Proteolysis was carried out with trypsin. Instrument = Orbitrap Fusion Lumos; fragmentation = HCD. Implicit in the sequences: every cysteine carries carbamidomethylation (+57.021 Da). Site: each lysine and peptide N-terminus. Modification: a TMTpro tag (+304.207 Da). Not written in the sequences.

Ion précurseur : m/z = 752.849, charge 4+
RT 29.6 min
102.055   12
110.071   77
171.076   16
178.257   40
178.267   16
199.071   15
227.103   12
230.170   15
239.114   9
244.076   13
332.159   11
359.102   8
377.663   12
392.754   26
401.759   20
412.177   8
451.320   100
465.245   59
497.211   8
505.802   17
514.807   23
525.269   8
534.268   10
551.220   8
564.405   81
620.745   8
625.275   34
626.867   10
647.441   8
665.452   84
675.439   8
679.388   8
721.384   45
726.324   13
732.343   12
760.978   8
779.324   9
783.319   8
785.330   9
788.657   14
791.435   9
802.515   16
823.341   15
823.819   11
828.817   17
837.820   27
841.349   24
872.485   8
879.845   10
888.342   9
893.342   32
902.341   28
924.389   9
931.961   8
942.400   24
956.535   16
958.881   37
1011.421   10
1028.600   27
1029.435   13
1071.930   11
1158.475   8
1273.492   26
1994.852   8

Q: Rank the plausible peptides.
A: CCESTSEDCM[Oxidation]ASELPEHTIK (confidence 0.99)

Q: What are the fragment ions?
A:
102.055,immonium E
110.071,immonium H
227.103,internal PE
239.114,internal HT
392.754,y4-18^2+
401.759,y4^2+
451.320,y1
465.245,b1
505.802,y6-18^2+
514.807,y6^2+
564.405,y2
625.275,b2
626.867,y8-18^2+
647.441,y3-18
665.452,y3
679.388,y9^2+
726.324,a3
802.515,y4
823.341,b4-18
841.349,b4
924.389,b5-18
942.400,b5
1011.421,b6-18
1028.600,y6
1029.435,b6
1158.475,b7
1273.492,b8

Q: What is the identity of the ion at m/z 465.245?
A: mz=465.245; ion=b1; description=the first residue (C), charge 1+

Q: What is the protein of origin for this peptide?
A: Vitamin D-binding protein (Gc, P21614), residues 265 to 284.